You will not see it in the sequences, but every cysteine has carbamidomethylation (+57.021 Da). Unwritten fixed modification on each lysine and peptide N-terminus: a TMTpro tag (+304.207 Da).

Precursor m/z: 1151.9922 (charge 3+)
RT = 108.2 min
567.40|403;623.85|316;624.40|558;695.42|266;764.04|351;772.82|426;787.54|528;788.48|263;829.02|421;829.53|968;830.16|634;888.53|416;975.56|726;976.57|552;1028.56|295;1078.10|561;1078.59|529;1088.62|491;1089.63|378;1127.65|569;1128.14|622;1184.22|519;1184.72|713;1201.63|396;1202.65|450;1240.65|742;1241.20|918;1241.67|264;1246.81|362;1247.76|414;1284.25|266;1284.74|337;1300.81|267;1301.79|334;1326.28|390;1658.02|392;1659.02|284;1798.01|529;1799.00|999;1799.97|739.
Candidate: GPVHPLVELPSLLPDADVVILSTPLTEATR (fairly high)
PTMs: only the fixed ones | Elemental formula: C151[13C]7H262N36[15N]2O47 | Monoisotopic mass: 3452.9455 Da | Precursor error: +2.7 ppm | Share of listed intensity explained: 40% | Source protein: D-3-phosphoglycerate dehydrogenase (KY5_5669, A0A291QGP0) | Species: Streptomyces formicae
Peak identities: 567.40 b8 2+ | 623.85 b9 2+ | 695.42 b4 | 787.54 y7 | 788.48 y7 iso1 | 829.02 b13 2+ | 888.53 y8 | 975.56 y9 | 976.57 y9 iso1 | 1028.56 b17 2+ | 1078.10 b18 2+ | 1088.62 y10 | 1089.63 y10 iso1 | 1201.63 y11 | 1240.65 b21 2+ | 1246.81 b9 | 1300.81 y12 | 1798.01 y17

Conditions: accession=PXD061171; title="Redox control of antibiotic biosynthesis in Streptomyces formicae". The biological source of the sample is Streptomyces formicae. Experimental condition: material: whole-cell biomass; medium: SFM agar; time: 5 days growth. Digested with trypsin. These are CID spectra acquired on Orbitrap Eclipse. Fragments were measured at unit resolution, so match them within 0.5 m/z.